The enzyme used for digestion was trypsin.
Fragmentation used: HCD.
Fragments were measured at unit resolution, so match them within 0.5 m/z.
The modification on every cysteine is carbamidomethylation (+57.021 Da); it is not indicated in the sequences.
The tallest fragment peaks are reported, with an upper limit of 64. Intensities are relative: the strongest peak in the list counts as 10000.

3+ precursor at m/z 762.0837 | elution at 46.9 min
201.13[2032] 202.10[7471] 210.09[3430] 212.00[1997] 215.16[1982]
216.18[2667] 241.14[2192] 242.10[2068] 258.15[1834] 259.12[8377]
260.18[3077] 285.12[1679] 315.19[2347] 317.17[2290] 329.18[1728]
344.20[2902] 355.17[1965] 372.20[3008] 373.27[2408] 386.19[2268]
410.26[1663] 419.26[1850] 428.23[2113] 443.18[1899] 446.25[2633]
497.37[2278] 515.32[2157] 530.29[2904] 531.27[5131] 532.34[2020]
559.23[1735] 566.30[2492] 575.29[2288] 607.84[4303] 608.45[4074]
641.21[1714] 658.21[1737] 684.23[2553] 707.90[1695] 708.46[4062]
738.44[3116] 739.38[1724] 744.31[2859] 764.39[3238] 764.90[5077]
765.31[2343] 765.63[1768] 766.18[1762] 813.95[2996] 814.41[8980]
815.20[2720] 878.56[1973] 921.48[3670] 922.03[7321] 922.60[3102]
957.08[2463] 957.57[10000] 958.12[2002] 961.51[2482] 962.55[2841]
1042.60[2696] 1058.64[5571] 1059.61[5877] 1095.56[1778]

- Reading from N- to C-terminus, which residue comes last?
  R = arginine.

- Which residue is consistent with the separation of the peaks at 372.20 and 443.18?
  The two peaks differ by 70.98; this matches alanine (A), residue mass 71.04.

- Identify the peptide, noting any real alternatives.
  NSGLASQVISIPPFQVDLSRR
ID confidence: 99%
Also possible: none

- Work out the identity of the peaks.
  814.41 → y14++
259.12 → b3+
202.10 → b2+
531.27 → y4+
764.90 → y13++
607.84 → y10++
921.48 → y16++
372.20 → b4+
530.29 → b6+
344.20 → a4+
957.08 → y17++
575.29 → b12-H2O++
241.14 → b3-H2O+
532.34 → y4+ 13C
355.17 → b4-NH3+
443.18 → b5+
658.21 → b7+
707.90 → y12++

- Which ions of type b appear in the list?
  b2, b3, b4, b5, b6 and b7.

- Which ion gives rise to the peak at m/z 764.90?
  The ion at m/z 764.90 is y13++, corresponding to the last 13 residues (ISIPPFQVDLSRR), charge 2+.